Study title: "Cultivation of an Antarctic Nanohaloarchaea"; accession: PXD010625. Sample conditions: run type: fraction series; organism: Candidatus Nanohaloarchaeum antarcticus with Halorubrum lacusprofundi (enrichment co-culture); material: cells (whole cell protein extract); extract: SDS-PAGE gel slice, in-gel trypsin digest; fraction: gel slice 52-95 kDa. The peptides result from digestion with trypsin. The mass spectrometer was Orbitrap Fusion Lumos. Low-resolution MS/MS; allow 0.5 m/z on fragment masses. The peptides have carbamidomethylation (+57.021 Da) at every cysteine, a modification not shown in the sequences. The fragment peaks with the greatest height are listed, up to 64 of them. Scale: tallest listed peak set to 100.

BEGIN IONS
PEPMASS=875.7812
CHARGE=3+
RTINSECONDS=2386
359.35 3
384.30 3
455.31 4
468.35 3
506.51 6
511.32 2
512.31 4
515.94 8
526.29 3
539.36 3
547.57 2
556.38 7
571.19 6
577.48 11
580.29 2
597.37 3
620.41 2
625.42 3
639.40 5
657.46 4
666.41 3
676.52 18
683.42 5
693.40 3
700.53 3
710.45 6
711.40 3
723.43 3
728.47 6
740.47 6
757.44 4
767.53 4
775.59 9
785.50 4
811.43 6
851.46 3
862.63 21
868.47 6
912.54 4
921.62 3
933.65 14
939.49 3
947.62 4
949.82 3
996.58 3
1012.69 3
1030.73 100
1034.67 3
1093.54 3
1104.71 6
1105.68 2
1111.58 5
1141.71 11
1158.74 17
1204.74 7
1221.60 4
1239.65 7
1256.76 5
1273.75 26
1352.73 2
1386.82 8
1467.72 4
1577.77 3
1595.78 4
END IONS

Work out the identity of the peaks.
  359.35 y3 +LAR
  506.51 y4 +F
  577.48 y5 +A
  676.52 y6 +V
  775.59 y7 +V
  862.63 y8 +S
  933.65 y9 +A
  1030.73 y10 +P
  515.94 y10^2
  1158.74 y11 +Q
  1273.75 y12 +D
  1386.82 y13 +L
  949.82 y18^2
  556.38 b6
  657.46 b7 +T
  728.47 b8 +A
  785.50 b9 +G
  996.58 b11 +PN
  1111.58 b12 +D
  1239.65 b13 +Q
  620.41 b13^2
  1352.73 b14 +L
  1467.72 b15 +D
  1595.78 b16 +Q
  1012.69 y10-H2O
  1141.71 y11-NH3
  468.35 b5-NH3
  539.36 b6-NH3
  639.40 b7-H2O
  710.45 b8-H2O
  767.53 b9-H2O
  1093.54 b12-H2O
  1221.60 b13-H2O
  1577.77 b16-H2O

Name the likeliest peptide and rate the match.
IEGANATAGPNDQLDQPASVVAFLAR (confidence 99%)

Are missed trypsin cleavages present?
None.

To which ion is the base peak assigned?
m/z: 1030.73 | Ion: y10 | Description: the last 10 residues (PASVVAFLAR), charge 1+